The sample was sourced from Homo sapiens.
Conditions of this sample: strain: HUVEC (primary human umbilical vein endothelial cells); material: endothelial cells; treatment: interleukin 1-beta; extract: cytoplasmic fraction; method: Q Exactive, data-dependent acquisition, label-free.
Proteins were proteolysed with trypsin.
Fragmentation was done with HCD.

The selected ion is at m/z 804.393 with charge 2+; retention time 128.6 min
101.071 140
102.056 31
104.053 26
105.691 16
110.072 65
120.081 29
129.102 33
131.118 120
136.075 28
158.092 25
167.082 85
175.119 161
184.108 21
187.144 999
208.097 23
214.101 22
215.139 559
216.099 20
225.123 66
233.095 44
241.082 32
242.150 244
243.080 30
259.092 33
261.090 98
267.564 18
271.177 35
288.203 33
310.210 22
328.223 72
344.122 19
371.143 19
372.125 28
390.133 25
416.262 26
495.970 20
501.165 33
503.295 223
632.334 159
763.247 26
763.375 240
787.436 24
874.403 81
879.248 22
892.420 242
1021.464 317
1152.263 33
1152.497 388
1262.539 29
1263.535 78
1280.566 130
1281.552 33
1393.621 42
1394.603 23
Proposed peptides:
1. TLLQMEEMESQIR | very high, 99%
Modified residues: none
Chemical formula: C66H114N18O24S2
Matched intensity: 85%
Measured neutral mass: 1606.771 Da
Identified fragments: 101.071 Q immonium, 102.056 E immonium, 104.053 M immonium, 158.092 y1-NH3, 175.119 y1, 187.144 a2, 215.139 b2, 216.099 internal-SQ, 233.095 internal-ME-CO, 241.082 internal-EE-H2O, 242.150 internal-LQ, 243.080 internal-ME-H2O, 259.092 internal-EE, 261.090 internal-ME, 271.177 y2-NH3, 288.203 y2, 310.210 b3-H2O, 328.223 b3, 372.125 internal-MEE-H2O, 390.133 internal-MEE, 416.262 y3, 503.295 y4, 632.334 y5, 763.375 y6, 874.403 y7-H2O, 892.420 y7, 1021.464 y8, 1152.497 y9, 1262.539 y10-H2O, 1263.535 y10-NH3, 1280.566 y10